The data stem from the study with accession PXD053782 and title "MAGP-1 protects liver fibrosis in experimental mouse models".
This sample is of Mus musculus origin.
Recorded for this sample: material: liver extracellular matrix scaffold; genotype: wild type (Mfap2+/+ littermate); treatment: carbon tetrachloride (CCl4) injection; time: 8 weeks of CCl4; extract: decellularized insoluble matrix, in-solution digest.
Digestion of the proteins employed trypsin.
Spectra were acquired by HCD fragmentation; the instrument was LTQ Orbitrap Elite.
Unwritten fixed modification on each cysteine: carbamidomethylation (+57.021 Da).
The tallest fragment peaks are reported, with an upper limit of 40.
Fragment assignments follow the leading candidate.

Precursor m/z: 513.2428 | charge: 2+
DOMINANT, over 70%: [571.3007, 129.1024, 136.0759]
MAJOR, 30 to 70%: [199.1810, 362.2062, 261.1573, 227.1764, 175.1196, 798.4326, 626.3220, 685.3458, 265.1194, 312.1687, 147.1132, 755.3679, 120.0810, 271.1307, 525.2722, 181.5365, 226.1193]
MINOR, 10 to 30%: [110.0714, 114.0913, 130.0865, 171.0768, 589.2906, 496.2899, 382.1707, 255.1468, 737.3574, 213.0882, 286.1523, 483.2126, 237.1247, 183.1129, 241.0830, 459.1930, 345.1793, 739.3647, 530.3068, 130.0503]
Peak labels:
m/z 147.1132: y1 +K
m/z 261.1573: y2 +N
m/z 362.2062: y3 +T
m/z 525.2722: y4 +Y
m/z 626.3220: y5 +T
m/z 755.3679: y6 +E
m/z 271.1307: b2 +(+27.99)-LE
m/z 129.1024: y1-H2O
m/z 130.0865: y1-NH3
m/z 345.1793: y3-NH3
m/z 737.3574: y6-H2O
m/z 382.1707: b3-H2O
m/z 483.2126: b4-H2O
m/z 114.0913: a1
m/z 136.0759: Imm-Y
Rank 1: (+27.99)-LEETYTNK
Match confidence: highly likely, 85%
Other contenders: anything else - less likely, 15%
Chemical formula: C44H68N10O18
Theoretical neutral mass: 1024.4713 Da
Intensity explained: 44%
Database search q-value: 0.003
Protein match: Hydroxymethylglutaryl-CoA synthase, mitochondrial (Hmgcs2, P54869)
Measured neutral mass: 1024.471 Da